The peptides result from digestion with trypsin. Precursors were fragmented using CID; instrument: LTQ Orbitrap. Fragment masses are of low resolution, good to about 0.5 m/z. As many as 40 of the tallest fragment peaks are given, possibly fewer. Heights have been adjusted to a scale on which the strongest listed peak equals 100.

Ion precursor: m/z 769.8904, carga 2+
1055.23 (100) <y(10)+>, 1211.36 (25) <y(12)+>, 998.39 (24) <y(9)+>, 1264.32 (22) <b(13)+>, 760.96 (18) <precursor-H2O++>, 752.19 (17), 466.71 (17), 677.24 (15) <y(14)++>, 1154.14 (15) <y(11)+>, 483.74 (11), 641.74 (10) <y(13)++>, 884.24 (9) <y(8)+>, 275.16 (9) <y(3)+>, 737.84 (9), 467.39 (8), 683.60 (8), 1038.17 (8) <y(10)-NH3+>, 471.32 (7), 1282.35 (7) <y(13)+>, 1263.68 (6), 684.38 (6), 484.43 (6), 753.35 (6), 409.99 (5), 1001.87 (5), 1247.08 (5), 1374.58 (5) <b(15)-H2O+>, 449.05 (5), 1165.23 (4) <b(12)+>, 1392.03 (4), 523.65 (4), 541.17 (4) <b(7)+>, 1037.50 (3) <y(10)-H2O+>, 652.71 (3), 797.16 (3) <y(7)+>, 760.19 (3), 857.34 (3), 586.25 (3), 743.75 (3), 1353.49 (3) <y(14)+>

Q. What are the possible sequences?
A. GQAAGVGNSIM(+15.99)YVGAK
ID confidence: 99%
Other contenders: none in contention

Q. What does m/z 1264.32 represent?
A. The ion b(13)+ gives the peak at m/z 1264.32; it corresponds to the first 13 residues (GQAAGVGNSIMYV), charge 1+.